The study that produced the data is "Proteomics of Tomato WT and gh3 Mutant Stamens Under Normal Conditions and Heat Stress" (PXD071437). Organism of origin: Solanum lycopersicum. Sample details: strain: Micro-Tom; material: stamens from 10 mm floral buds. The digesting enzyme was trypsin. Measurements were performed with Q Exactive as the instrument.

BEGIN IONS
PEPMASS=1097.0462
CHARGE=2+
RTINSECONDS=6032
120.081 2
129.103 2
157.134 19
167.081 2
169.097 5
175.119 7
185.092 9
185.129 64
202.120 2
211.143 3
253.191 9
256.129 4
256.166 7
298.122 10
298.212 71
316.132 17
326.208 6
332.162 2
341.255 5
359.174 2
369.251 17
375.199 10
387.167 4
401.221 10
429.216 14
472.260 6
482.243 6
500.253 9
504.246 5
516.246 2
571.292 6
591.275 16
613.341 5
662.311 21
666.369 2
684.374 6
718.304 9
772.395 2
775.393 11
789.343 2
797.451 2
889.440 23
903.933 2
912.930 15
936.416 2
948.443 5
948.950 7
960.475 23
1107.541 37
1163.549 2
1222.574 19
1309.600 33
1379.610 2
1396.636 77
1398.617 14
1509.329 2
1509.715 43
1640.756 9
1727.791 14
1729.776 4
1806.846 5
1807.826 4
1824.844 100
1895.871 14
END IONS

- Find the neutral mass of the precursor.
  Result 2192.078 Da; calc: (m/z − 1.00728) × 2.

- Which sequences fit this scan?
  AIIAPSMLSSDFANLASEAER - very strong

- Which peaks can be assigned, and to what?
    120.081 F immonium
  157.134 a2
  167.081 internal-PS-H2O
  169.097 internal-AP
  175.119 y1
  185.092 internal-PS
  185.129 b2
  256.129 internal-APS
  298.122 internal-PSM-H2O
  298.212 b3
  316.132 internal-PSM
  332.162 internal-SML
  341.255 a4
  369.251 b4
  375.199 y3
  387.167 internal-APSM
  429.216 internal-PSML
  504.246 y4
  516.246 internal-PSMLS
  591.275 y5
  662.311 y6
  666.369 b7-H2O
  684.374 b7
  775.393 y7
  797.451 b8
  889.440 y8
  912.930 y17²⁺
  948.443 y18²⁺
  948.950 y18²⁺+i
  960.475 y9
  1107.541 y10
  1222.574 y11
  1309.600 y12
  1379.610 y13-NH3
  1396.636 y13
  1509.715 y14
  1640.756 y15
  1727.791 y16
  1806.846 y17-H2O
  1807.826 y17-NH3
  1824.844 y17
  1895.871 y18